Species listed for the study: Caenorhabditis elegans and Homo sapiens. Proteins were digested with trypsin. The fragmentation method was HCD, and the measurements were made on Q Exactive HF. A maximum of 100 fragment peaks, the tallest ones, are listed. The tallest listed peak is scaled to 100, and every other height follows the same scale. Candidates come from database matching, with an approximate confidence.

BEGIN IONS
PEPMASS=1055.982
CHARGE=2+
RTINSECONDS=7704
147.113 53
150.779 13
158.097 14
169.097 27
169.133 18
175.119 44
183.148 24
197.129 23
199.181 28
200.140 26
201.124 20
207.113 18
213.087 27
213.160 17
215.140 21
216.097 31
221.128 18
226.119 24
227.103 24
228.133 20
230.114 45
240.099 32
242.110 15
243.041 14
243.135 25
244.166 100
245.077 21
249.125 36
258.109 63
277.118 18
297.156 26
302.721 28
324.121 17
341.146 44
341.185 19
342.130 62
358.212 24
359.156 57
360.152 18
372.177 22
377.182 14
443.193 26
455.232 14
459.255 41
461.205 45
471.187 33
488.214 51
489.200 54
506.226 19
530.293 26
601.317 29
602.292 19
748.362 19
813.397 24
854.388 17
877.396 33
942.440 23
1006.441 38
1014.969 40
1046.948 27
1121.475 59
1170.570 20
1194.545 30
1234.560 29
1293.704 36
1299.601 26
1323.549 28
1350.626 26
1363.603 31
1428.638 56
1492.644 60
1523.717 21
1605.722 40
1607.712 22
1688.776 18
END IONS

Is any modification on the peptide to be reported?
Yes, this peptide has oxidation on M12.

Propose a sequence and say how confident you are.
QETFLEEIDEEM[Oxidation]AATNPK
Chance of being right: 0.99

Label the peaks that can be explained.
y2: 244.166
b2: 258.109
b3-NH3: 342.130
y13: 1492.644
y10: 1121.475
b3: 359.156
b4-NH3: 489.200
y1: 147.113
b4-H2O: 488.214
a2: 230.114
b3-H2O: 341.146
y4: 459.255
y14: 1605.722
y9: 1006.441
internal-TF: 249.125
b7: 877.396
b2-H2O: 240.099
internal-TN: 216.097
b11: 1363.603
b10: 1234.560
y12-CH4SO: 1299.601
y5: 530.293
internal-LE: 243.135
y3: 358.212
internal-LEE: 372.177
internal-LE-CO: 215.140
internal-DE: 245.077
y11-CH4SO: 1170.570
y3-NH3: 341.185
b4: 506.226
b5-NH3: 602.292
b6: 748.362
internal-TF-CO: 221.128

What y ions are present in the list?
y1, y2, y3, y4, y5, y9, y10, y13 and y14.

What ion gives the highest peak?
m/z 244.166, ion y2, the last 2 residues (PK), charge 1+.